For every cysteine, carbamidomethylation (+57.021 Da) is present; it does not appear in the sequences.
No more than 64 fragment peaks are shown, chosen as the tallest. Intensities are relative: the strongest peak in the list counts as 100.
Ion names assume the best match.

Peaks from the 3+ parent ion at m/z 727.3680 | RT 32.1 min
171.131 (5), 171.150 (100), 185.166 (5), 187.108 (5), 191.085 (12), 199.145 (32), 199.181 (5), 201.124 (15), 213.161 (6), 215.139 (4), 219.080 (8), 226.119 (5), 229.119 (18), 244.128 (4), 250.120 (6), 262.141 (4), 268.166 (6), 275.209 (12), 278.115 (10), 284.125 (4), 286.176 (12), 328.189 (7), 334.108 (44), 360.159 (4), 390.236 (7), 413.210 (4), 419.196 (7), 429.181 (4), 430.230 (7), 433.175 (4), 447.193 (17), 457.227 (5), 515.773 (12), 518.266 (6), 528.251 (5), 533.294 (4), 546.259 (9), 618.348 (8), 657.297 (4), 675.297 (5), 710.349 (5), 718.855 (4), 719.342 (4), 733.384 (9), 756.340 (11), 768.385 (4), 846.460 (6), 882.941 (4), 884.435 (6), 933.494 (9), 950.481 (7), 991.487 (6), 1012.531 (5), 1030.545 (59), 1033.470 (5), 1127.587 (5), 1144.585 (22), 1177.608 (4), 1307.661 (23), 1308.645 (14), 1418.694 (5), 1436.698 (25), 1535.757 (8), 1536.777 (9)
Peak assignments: y2 = 275.209; y3 = 390.236; y5 = 618.348; y6 = 733.384; y7 = 846.460; y8 = 933.494; y9 = 1030.545; y9++ = 515.773; y10 = 1144.585; y11 = 1307.661; y12 = 1436.698; y12++ = 718.855; y13 = 1535.757; y13++ = 768.385; y17++ = 991.487; b2 = 199.145; b3 = 286.176; y3-NH3++ = 187.108; y9-H2O = 1012.531; y12-H2O = 1418.694; b3-H2O = 268.166; a2 = 171.150; internal-LV-CO = 185.166; internal-SM-CO = 191.085; internal-SL = 201.124; internal-LV = 213.161; internal-SM = 219.080; internal-DL = 229.119; internal-DK = 244.128; internal-YN-CO = 250.120; internal-YN = 278.115; internal-DLV = 328.189; internal-SMD = 334.108; internal-MDL = 360.159; internal-VSMD = 433.175; internal-SMDL = 447.193
Proposed sequence: VVSMDLVEYNPSLDEVDKK
ID confidence: 0.99
Chemical formula: C95H154N22O34S; Mass error: +4.7 ppm; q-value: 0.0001; Observed mass: 2179.082 Da

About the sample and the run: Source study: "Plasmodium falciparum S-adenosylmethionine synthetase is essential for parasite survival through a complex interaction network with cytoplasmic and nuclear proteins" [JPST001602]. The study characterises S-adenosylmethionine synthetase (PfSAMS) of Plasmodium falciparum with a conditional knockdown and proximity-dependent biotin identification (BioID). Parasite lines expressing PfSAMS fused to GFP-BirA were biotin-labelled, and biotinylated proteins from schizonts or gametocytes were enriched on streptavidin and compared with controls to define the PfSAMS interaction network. Sample conditions: organism: Plasmodium falciparum; strain: NF54; extract: streptavidin pull-down of biotinylated proteins; method: nanoLC-MS/MS Orbitrap Exploris 480 DDA positive mode. The digesting enzyme was trypsin. Spectra were acquired by HCD fragmentation.